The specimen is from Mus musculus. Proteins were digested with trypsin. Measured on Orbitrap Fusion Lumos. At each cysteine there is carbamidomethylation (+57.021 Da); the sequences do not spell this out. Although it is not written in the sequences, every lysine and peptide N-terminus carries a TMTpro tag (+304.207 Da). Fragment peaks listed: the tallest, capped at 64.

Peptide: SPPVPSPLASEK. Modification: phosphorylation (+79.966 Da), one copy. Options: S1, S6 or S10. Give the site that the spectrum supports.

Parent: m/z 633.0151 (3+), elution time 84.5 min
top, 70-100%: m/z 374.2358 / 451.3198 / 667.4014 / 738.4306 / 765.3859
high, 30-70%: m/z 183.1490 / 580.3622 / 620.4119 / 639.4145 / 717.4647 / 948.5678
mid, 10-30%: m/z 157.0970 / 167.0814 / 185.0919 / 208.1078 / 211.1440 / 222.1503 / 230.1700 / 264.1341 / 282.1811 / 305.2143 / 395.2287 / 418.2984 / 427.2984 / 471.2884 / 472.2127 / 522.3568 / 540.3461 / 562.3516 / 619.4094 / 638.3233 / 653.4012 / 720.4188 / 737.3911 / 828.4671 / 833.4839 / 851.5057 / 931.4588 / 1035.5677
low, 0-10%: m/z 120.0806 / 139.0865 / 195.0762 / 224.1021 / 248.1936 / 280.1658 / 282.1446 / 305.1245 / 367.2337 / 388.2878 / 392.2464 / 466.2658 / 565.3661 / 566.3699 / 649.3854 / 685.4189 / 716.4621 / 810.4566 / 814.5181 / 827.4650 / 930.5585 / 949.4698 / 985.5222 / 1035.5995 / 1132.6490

Judged by b1 at 472.2127, b4 at 765.3859 and y7 at 1035.5995, the fit is to S1 and not to S6. The evidence from y4 at 738.4306, b4 at 765.3859 and y6 at 948.5678 fits S1 and not S10. It sits on S1: S[+79.9663]PPVPSPLASEK.

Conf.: secure
Annotation: 738.4306 y4, 451.3198 y1, 765.3859 b4, 948.5678 y6, 183.1490 int PL-CO, 580.3622 y2, 211.1440 int PL, 720.4188 y4-H2O, 305.2143 tag ion, 472.2127 b1, 282.1811 int PLA, 167.0814 int PS-H2O, 737.3911 a4, 264.1341 int PSP-H2O, 931.4588 b6-H2O, 471.2884 b2-H3PO4, 185.0919 int PS, 395.2287 int PSPL, 157.0970 int PS-CO, 562.3516 y2-H2O, 638.3233 a3, 930.5585 y6-H2O, 649.3854 y3-H2O, 282.1446 int PSP, 949.4698 b6, 1132.6490 y8, 1035.5995 y7, 466.2658 int PSPLA